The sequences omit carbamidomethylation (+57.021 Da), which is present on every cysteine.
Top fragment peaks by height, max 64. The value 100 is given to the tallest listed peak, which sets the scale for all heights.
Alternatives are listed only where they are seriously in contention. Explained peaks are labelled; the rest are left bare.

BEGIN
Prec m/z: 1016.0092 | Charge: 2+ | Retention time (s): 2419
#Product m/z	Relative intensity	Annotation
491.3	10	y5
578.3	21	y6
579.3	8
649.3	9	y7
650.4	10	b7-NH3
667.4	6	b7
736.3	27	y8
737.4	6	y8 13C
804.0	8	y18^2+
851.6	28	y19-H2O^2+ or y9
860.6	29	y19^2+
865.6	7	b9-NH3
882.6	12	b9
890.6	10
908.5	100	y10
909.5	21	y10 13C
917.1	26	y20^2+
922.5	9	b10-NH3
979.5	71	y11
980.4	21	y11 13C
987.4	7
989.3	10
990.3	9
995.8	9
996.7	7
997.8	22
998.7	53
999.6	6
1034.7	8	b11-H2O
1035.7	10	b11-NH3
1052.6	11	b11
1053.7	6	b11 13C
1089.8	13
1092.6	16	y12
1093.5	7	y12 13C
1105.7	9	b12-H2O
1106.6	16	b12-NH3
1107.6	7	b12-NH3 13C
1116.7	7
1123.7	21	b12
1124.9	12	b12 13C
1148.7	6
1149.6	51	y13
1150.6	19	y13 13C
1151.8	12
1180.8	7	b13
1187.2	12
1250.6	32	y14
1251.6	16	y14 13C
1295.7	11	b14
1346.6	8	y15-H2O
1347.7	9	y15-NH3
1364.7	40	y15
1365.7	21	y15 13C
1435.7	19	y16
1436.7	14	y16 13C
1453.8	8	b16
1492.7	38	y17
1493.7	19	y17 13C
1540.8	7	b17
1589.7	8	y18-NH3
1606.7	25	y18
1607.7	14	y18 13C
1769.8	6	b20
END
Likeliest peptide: VVILNGANTGLAGDSASGGDSR (near certain, 99%)
Chemical formula: C82H139N27O33 | Matched intensity: 83% | Backbone bonds with an ion: 17 of 21 | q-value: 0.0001 | Protein: Galactose oxidase-like Early set domain-containing protein (CHLRE_17g732350v5, A0A2K3CR29) | Organism: Chlamydomonas reinhardtii | Observed mass: 2030.004 Da

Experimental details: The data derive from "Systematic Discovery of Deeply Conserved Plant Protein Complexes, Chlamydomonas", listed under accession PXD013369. Sample species: Chlamydomonas reinhardtii. The protease used was trypsin. Fragmentation | CID. The fragment scans are low resolution (about ±0.5 m/z).